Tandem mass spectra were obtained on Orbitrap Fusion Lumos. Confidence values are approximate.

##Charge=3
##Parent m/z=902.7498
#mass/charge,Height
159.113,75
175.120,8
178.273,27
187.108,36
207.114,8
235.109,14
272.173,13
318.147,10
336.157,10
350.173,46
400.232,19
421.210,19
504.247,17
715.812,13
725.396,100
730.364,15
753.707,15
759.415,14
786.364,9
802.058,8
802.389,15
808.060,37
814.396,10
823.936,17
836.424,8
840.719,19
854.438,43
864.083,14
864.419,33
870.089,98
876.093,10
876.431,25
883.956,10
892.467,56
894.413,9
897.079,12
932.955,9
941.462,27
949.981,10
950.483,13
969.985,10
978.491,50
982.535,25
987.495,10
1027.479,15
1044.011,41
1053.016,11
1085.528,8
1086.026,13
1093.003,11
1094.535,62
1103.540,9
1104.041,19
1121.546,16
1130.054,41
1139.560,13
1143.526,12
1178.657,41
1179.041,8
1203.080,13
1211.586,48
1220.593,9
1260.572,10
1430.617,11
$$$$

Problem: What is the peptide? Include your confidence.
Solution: SVYATMGDHENRS(ph)PVKEPVEQPR (secure, 99%)

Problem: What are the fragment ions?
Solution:
| m/z | ion |
|---|---|
| 725.396 | y6+ |
| 870.089 | precursor-H3PO4+++ |
| 159.113 | a2+ |
| 1094.535 | y19-H3PO4++ |
| 892.467 | y15-H3PO4++ |
| 978.491 | y17-H3PO4++ |
| 1211.586 | y21-H3PO4++ |
| 350.173 | b3+ |
| 854.438 | y7+ |
| 1044.011 | y18-H3PO4++ |
| 1130.054 | y20-H3PO4++ |
| 1178.657 | y10+ |
| 187.108 | b2+ |
| 864.419 | y14-NH3++ |
| 941.462 | y15++ |
| 982.535 | y8+ |
| 840.719 | y21+++ |
| 400.232 | y3+ |
| 421.210 | b4+ |
| 504.247 | b5-H2O+ |
| 823.936 | y14-H3PO4++ |
| 1027.479 | y17++ |
| 235.109 | int YA |
| 759.415 | y13-H3PO4++ |
| 950.483 | y16-H3PO4++ 13C |
| 715.812 | b13-H3PO4++ |
| 272.173 | y2+ |
| 1143.526 | y19++ |
| 897.079 | precursor-NH3+++ |
| 1093.003 | y18++ |
| 1430.617 | b13-H3PO4+ |
| 336.157 | int YAT |
| 318.147 | int YAT-H2O |
| 949.981 | y16-H3PO4++ |
| 1260.572 | y21++ |
| 786.364 | y20+++ |
| 207.114 | int YA-CO |
| 175.120 | y1+ |
| 836.424 | y7-H2O+ |
| 1179.041 | y20++ |